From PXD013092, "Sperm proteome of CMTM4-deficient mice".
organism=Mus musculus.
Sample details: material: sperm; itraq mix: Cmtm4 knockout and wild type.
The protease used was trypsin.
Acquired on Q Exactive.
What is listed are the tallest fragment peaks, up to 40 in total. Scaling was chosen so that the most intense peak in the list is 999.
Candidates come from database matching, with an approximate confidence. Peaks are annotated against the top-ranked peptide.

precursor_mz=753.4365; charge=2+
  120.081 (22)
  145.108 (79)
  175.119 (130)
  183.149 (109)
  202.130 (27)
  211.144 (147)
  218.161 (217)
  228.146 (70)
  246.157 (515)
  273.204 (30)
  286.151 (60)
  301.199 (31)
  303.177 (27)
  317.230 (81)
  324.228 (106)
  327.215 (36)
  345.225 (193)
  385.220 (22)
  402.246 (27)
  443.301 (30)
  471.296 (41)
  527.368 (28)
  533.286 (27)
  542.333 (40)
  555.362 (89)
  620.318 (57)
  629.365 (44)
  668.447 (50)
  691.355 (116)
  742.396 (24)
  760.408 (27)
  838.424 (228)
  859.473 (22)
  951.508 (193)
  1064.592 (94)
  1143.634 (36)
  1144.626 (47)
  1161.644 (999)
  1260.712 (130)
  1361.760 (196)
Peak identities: 175.119 (y(1)), 303.177 (y(2)), 402.246 (y(3)), 533.286 (y(4)), 620.318 (y(5)), 691.355 (y(6)), 838.424 (y(7)), 951.508 (y(8)), 1064.592 (y(9)), 1161.644 (y(10)), 1260.712 (y(11)), 246.157 (b(1)), 345.225 (b(2)), 555.362 (b(4)), 668.447 (b(5)), 286.151 (y(2)-NH3), 385.220 (y(3)-NH3), 1143.634 (y(10)-H2O), 1144.626 (y(10)-NH3), 327.215 (b(2)-H2O), 218.161 (a(1)), 317.230 (a(2)), 527.368 (a(4)), 183.149 (int. PL-CO), 211.144 (int. PL), 324.228 (int. PLL), 471.296 (int. PLLF), 542.333 (int. PLLFA), 629.365 (int. PLLFAS), 120.081 (imm. F), 145.108 (tag ion)
Peptide: (itraq4)-TVPLLFASMVQR (99%)
Modifications: an iTRAQ 4-plex tag on the N-terminus | Elemental formula: C66[13C]3H116N17[15N]O17S | Theoretical neutral mass: 1504.8558 Da | Error: +1.8 ppm | Intensity explained: 90% | Organism: Mus musculus | Precursor neutral mass: 1504.858 Da